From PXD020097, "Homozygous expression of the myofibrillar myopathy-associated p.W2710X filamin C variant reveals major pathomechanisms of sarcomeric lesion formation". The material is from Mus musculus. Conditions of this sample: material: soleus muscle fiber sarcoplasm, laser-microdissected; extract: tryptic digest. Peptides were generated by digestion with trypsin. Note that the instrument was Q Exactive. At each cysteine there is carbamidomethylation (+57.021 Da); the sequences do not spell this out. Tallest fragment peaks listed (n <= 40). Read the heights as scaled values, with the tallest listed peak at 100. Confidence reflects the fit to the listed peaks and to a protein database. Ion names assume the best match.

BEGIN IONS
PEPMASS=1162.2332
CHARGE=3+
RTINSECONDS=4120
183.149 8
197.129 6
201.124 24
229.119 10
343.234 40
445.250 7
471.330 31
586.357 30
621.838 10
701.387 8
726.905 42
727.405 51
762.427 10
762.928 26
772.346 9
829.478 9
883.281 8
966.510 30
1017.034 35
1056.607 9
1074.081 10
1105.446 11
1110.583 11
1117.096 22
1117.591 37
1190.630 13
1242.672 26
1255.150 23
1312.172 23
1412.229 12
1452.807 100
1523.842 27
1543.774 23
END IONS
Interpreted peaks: 343.234 [y3], 471.330 [y4], 586.357 [y5], 701.387 [y6], 829.478 [y7], 1056.607 [y9], 1242.672 [y11], 621.838 [y11^2], 1452.807 [y13], 726.905 [y13^2], 1523.842 [y14], 762.427 [y14^2], 966.510 [y18^2], 1017.034 [y19^2], 1117.096 [y21^2], 1190.630 [y22^2], 1255.150 [y23^2], 1312.172 [y24^2], 1412.229 [y26^2], 229.119 [b2], 1105.446 [b10], 201.124 [a2], 197.129 [int(PV)], 727.405 [y13^2+i], 1117.591 [y21^2+i]
Proposed sequence: VEGDTCSLNEFSITGSTYAPIGEVQKDDKPVK, probability 99%
Modified residues: only the fixed ones | Chemical formula: C150H238N38O55S | Precursor mass error: +1.8 ppm | Protein's organism: Mus musculus | Stretches of unproven order: V1-E2, G3-C6, S7-L8, S12-I13, G15-Y18, P20-I21, G22-E23, V24-Q25, P30-K32